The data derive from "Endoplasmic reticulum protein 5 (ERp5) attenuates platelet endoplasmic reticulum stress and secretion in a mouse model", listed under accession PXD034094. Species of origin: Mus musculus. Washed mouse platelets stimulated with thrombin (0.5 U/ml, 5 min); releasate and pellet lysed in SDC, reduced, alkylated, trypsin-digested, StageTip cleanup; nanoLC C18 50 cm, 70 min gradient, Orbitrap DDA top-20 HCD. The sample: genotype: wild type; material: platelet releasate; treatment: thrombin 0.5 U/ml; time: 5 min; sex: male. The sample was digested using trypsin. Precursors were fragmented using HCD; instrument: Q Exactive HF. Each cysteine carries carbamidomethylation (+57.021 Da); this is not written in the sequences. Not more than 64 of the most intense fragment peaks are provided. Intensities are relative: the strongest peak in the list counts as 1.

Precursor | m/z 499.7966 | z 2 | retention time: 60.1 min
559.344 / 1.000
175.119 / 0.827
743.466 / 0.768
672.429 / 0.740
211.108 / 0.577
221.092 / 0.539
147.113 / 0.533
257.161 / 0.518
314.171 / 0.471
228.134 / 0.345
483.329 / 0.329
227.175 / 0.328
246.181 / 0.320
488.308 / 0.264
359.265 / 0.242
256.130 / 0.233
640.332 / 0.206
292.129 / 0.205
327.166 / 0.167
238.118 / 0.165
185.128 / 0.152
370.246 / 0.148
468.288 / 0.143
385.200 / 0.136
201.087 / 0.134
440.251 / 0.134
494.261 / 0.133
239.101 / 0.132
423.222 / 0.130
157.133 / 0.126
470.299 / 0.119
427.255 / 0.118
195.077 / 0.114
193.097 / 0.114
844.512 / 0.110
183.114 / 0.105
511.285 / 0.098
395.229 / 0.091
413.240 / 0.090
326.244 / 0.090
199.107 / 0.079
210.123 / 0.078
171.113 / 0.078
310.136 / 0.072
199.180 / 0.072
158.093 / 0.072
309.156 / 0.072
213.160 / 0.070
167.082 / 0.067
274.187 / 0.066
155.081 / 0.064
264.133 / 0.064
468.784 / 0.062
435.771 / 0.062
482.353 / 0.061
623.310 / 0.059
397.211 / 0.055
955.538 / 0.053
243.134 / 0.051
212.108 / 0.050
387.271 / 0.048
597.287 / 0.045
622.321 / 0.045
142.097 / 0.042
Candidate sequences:
  (+26)-QTALAELVK [probable, 85%]
Modified residues: an acetaldehyde adduct on the N-terminus; Error: -2.2 ppm; Intensity explained: 58%; Bonds covered: 8 of 8; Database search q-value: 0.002; Protein match: Albumin (Alb, P07724); Order not shown by the fragments: none
Ion assignments:
147.113 → y1
155.081 → b1
157.133 → internal-AL-CO
185.128 → internal-AL
201.087 → internal-AE
213.160 → internal-LV
228.134 → a2
238.118 → b2-H2O
239.101 → b2-NH3
243.134 → internal-EL
246.181 → y2
256.130 → b2
309.156 → b3-H2O
310.136 → b3-NH3
314.171 → internal-LAE
327.166 → b3
359.265 → y3
413.240 → internal-AELV
423.222 → b4-NH3
427.255 → internal-LAEL
440.251 → b4
470.299 → y4-H2O
488.308 → y4
494.261 → b5-NH3
511.285 → b5
559.344 → y5
622.321 → b6-H2O
640.332 → b6
672.429 → y6
743.466 → y7
844.512 → y8